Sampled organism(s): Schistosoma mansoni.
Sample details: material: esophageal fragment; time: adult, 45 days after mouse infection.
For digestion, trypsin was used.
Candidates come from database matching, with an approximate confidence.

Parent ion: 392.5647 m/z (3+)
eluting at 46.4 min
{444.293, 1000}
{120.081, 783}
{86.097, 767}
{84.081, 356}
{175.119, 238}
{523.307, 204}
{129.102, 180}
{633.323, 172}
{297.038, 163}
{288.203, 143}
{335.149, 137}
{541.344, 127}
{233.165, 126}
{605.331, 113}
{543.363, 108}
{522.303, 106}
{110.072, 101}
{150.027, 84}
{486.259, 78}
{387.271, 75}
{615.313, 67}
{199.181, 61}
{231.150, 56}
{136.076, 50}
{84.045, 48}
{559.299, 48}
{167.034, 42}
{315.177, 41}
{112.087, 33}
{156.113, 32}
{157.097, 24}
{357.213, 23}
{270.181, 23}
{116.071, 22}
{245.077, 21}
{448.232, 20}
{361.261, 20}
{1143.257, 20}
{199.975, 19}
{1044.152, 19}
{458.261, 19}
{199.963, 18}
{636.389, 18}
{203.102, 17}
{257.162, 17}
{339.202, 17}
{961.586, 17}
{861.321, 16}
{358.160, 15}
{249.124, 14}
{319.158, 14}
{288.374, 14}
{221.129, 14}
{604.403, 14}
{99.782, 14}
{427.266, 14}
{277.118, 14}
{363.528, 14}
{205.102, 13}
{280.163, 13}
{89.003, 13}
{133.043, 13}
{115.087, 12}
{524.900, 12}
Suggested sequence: KLDEFVGVIR [99%]
Mods: none
Molecular formula: C54H90N14O15
Mass error: +1.1 ppm
Share of listed intensity explained: 71%
Stretches of unproven order: K1-D3
Fragment assignments:
y4 444.293
imm F 120.081
imm L/I 86.097
imm K-17 84.081
y1 175.119
int. VG-28 129.102
b5 633.323
y2 288.203
a5 605.331
y5 543.363
b4 486.259
y3 387.271
b5-18 615.313
imm E-18 84.045
imm R-17 112.087
int. VG 157.097
b3 357.213
int. GVI 270.181
int. DE 245.077
a4 458.261
b3-18 339.202
int. LDE 358.160
int. EF-28 249.124
y4-17 427.266
int. EF 277.118